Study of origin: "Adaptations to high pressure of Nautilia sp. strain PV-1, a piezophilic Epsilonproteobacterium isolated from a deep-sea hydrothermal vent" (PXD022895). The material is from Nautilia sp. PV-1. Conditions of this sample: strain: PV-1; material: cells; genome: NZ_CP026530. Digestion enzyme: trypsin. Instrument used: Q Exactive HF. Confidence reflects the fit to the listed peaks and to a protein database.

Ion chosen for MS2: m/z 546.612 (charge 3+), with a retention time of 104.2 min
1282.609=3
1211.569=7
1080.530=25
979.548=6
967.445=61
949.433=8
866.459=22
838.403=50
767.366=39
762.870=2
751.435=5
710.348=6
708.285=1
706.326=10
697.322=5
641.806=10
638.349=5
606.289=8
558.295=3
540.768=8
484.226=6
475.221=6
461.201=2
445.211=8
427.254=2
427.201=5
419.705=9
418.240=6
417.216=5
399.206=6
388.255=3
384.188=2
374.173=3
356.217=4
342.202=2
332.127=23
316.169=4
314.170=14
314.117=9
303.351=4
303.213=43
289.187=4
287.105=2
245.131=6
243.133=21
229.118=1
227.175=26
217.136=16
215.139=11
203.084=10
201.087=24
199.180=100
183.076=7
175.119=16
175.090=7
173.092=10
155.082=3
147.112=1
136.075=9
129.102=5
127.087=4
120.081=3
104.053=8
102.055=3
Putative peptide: LLEAMIEAGYEDKR (99%)
Theoretical neutral mass: 1636.8131 Da | Bond coverage: 12 of 13 | Source protein: Aconitate hydratase B (acnB, B9L6J0) | Precursor neutral mass: 1636.814 Da | Residues whose order the peaks leave open: Y10-E11
Labelled peaks:
1282.609=3 y11
1211.569=7 y10
1080.530=25 y9
979.548=6 n/a
967.445=61 y8
949.433=8 y8-H2O
866.459=22 n/a
838.403=50 y7
767.366=39 y6
762.870=2 y13++
751.435=5 n/a
710.348=6 y5
708.285=1 n/a
706.326=10 y12++
697.322=5 y12-H2O++
641.806=10 y11++
638.349=5 n/a
606.289=8 y10++
558.295=3 b5
540.768=8 y9++
484.226=6 y8++
475.221=6 y8-H2O++
461.201=2 n/a
445.211=8 internal LEAM
427.254=2 b4
427.201=5 n/a
419.705=9 y7++
418.240=6 y3
417.216=5 n/a
399.206=6 n/a
388.255=3 n/a
384.188=2 y6++
374.173=3 internal MIE
356.217=4 b3
342.202=2 n/a
332.127=23 internal EAM
316.169=4 internal AMI
314.170=14 internal LEA
314.117=9 internal EAM-H2O
303.351=4 n/a
303.213=43 y2
289.187=4 n/a
287.105=2 n/a
245.131=6 internal MI
243.133=21 internal LE
229.118=1 n/a
227.175=26 b2
217.136=16 internal MI-CO
215.139=11 internal LE-CO
203.084=10 internal AM
201.087=24 internal EA
199.180=100 a2
183.076=7 internal EA-H2O
175.119=16 y1
175.090=7 internal AM-CO
173.092=10 internal EA-CO
155.082=3 n/a
147.112=1 n/a
136.075=9 imm(Y)
129.102=5 n/a
127.087=4 n/a
120.081=3 n/a
104.053=8 imm(M)
102.055=3 imm(E)